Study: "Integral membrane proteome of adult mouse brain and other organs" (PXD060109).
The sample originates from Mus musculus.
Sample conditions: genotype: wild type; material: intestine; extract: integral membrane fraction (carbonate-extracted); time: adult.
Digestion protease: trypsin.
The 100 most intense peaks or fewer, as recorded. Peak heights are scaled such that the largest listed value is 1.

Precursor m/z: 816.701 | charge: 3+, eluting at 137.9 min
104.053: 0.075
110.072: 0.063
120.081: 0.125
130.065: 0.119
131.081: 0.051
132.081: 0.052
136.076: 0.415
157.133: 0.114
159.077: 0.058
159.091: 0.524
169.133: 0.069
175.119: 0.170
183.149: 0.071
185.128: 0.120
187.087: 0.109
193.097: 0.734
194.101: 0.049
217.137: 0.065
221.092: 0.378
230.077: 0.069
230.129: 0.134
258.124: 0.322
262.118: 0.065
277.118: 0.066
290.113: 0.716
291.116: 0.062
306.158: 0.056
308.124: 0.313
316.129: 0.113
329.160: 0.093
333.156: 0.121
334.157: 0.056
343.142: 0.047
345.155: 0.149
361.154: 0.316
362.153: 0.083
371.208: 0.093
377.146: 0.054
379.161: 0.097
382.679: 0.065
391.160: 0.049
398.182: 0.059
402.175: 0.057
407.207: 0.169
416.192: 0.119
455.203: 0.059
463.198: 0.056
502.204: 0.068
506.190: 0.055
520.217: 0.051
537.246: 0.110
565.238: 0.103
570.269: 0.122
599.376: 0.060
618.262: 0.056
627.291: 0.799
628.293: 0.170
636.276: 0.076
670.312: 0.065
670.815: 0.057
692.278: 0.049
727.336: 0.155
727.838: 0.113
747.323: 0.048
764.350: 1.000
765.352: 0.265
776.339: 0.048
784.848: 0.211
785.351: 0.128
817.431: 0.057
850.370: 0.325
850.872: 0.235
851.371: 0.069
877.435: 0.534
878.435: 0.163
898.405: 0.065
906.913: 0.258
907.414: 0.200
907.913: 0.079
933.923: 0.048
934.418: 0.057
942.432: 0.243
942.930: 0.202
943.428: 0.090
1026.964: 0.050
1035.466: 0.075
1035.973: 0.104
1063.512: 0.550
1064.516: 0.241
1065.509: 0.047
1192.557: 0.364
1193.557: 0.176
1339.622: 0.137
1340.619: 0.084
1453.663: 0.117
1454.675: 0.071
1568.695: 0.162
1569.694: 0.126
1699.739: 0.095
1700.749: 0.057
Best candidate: GYSAWALMDNFEWLHGYTMR 0.99
Formula: C113H154N28O30S2
Bond coverage: 18 of 19
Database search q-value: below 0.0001
Protein match: Lactase/phlorizin hydrolase (Lct, F8VPT3)
Residues: 1316-1335
Order not fixed by the main ion series: G1-Y2
Ion assignments:
175.12 y1 +R
306.16 y2 +M
407.21 y3 +T
570.27 y4 +Y
627.29 y5 +G
764.35 y6 +H
382.68 y6^2
877.44 y7 +L
1063.51 y8 +W
1192.56 y9 +E
1339.62 y10 +F
670.31 y10^2
1453.66 y11 +N
727.34 y11^2
1568.70 y12 +D
784.85 y12^2
1699.74 y13 +M
850.37 y13^2
906.91 y14^2 +L
942.43 y15^2 +A
1035.47 y16^2 +W
221.09 b2 +GY
308.12 b3 +S
379.16 b4 +A
565.24 b5 +W
636.28 b6 +A
747.32 y6-NH3
776.34 y12-NH3^2
898.41 y14-NH3^2
1026.96 y16-NH3^2
290.11 b3-H2O
361.15 b4-H2O
618.26 b6-H2O
193.10 a2
537.25 a5
131.08 int SA-CO
157.13 int AL-CO
159.08 int SA
185.13 int AL
230.08 int DN
230.13 int AW-CO
258.12 int AW
262.12 int NF
277.12 int FE
316.13 int EW
329.16 int AWA
345.16 int SAW
371.21 int WAL
377.15 int DNF
391.16 int NFE
416.19 int SAWA
463.20 int FEW
506.19 int DNFE
104.05 imm. M
110.07 imm. H
120.08 imm. F
136.08 imm. Y
159.09 imm. W
194.10 a2 iso1
291.12 b3-H2O iso1
628.29 y5 iso1
670.82 y10^2 iso1
727.84 y11^2 iso1
765.35 y6 iso1
785.35 y12^2 iso1
850.87 y13^2 iso1
851.37 y13^2 iso2
878.44 y7 iso1
907.41 y14^2 iso1
907.91 y14^2 iso2
942.93 y15^2 iso1
943.43 y15^2 iso2
1035.97 y16^2 iso1
1064.52 y8 iso1
1193.56 y9 iso1
1340.62 y10 iso1
1454.68 y11 iso1
1569.69 y12 iso1
1700.75 y13 iso1